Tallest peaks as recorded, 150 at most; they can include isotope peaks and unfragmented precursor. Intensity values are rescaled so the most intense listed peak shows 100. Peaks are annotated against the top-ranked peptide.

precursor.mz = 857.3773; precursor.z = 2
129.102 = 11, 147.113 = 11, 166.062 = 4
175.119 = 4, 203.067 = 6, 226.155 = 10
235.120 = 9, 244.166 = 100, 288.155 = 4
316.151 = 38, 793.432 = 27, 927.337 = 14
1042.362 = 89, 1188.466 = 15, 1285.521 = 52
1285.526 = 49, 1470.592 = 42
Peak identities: 147.113 y1 +K, 244.166 y2 +P, 1188.466 y10, 1285.521 y11 +P, 203.067 b2 +SD, 316.151 b3 +I, 1470.592 b13, 129.102 y1-18, 226.155 y2-18, 288.155 a3, 235.120 int PH
Candidates, best first:
1) SDILPHC(+45.99)EEDAVDPK [good, 90%]
Monoisotopic mass: 1712.7386 Da
Explained intensity: 61%
Residues whose order the peaks leave open: S1-D2, H6-D13

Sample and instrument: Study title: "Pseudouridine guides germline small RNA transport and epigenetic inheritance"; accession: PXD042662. Material from Arabidopsis thaliana was analysed. The proteins had been digested by trypsin. Acquisition instrument: Orbitrap Exploris 480.